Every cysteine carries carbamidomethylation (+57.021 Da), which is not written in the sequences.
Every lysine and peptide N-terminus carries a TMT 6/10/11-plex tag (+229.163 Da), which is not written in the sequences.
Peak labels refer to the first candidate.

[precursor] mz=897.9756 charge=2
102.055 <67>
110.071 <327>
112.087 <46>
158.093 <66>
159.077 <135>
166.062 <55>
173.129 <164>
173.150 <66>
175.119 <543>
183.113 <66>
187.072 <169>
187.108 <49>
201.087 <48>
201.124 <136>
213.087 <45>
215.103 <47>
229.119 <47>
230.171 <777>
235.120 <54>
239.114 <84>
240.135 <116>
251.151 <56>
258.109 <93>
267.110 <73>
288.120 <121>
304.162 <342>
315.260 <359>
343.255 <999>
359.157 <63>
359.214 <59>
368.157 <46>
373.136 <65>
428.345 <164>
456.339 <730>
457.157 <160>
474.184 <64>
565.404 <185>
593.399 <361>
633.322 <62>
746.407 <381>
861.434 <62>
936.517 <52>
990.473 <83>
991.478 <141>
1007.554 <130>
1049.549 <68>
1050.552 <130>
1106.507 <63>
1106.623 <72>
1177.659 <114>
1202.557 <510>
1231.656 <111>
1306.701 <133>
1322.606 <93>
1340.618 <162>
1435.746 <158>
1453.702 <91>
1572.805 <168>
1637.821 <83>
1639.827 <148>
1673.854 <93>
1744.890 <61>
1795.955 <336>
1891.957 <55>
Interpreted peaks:
175.12 y1 +R
304.16 y2 +E
633.32 y5 +SLE
746.41 y6 +I
861.43 y7 +D
990.47 y8 +E
1202.56 y10 +PD
343.26 b1 +L
456.34 b2 +I
593.40 b3 +H
1049.55 b7
158.09 y1-NH3
1231.66 b9-H2O
315.26 a1
428.35 a2
565.40 a3
173.13 int(IS-CO)
183.11 int(IS-H2O)
201.12 int(IS)
213.09 int(PD)
229.12 int(DI)
235.12 int(HP)
251.15 int(IH)
457.16 int(PDED)
102.06 imm. E
110.07 imm. H
112.09 imm. R-NH3
230.17 whole tag
Proposed peptides: {"LIHPDEDISLEER": "confident, 99%"}
Formula: C75[13C]4H128N19[15N]O27 | Theoretical neutral mass: 1793.9362 Da | Precursor mass error: +0.2 ppm | Explained intensity: 66% | Protein: BUB3-interacting and GLEBS motif-containing protein ZNF207 (ZNF207, O43670) | Protein positions: 363-375 | Species: Homo sapiens | Order not shown by the fragments: P4-D5, S9-E11

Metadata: Species of origin: Homo sapiens. Sample details: strain: iPSC line with NKX2-1 GFP and SFTPC tdTomato reporters; material: iPSC-derived alveolar epithelial type 2 cells; genotype: doxycycline-inducible KRAS G12D in AAVS1; extract: whole proteome; tmt mix: doxycycline vs vehicle. Digestion was done with trypsin. Acquisition instrument: Q Exactive HF-X. Fragment peaks have been charge-reduced to 1+ wherever their charge could be determined.